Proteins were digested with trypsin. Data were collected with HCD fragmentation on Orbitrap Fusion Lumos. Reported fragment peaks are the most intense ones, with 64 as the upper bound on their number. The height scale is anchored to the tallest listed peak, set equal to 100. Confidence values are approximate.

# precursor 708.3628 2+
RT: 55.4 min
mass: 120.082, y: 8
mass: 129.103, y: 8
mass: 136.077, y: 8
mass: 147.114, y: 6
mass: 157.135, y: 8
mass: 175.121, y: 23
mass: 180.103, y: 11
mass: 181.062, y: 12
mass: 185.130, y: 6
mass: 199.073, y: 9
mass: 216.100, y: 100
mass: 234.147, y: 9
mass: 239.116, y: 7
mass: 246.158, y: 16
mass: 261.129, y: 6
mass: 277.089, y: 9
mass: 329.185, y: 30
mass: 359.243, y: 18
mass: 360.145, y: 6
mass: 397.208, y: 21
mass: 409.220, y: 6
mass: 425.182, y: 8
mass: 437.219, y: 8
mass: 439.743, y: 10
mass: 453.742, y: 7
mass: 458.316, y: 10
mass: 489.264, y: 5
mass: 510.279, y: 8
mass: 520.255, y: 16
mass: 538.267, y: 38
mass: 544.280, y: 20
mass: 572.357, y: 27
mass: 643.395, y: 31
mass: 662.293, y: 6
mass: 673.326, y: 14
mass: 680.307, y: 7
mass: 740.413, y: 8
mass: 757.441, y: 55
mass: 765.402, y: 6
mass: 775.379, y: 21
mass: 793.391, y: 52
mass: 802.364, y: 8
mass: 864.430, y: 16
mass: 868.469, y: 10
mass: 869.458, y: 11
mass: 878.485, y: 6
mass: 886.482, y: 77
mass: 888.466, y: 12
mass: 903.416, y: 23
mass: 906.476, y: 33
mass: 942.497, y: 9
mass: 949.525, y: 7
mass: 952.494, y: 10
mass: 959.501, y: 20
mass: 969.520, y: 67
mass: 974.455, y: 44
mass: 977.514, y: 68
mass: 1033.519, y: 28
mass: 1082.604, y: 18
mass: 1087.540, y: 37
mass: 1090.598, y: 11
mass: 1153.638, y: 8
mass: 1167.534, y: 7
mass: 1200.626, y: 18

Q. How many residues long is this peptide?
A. The peptide is 12 residues long.

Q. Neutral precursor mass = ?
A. With 1.00728 as the proton mass, (m/z − 1.00728) × 2 = 1414.711 Da.

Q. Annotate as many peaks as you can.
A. imm F at 120.082; y1-H2O at 129.103; imm Y at 136.077; y1 at 147.114; b2-NH3 at 199.073; b2 at 216.100; y2 at 234.147; b3 at 329.185; internal TEE at 360.145; y3 at 397.208; y4 at 544.280; y5 at 673.326; y6 at 802.364; y7 at 903.416; y8 at 974.455; y9 at 1087.540; y10 at 1200.626

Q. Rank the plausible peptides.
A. SQILATEEFYSK, firm

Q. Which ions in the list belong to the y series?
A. y1, y2, y3, y4, y5, y6, y7, y8, y9 and y10.

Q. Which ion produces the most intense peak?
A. The ion observed at m/z 216.100 is b2. It represents the first 2 residues (SQ), charge 1+.

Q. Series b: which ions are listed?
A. b2 and b3.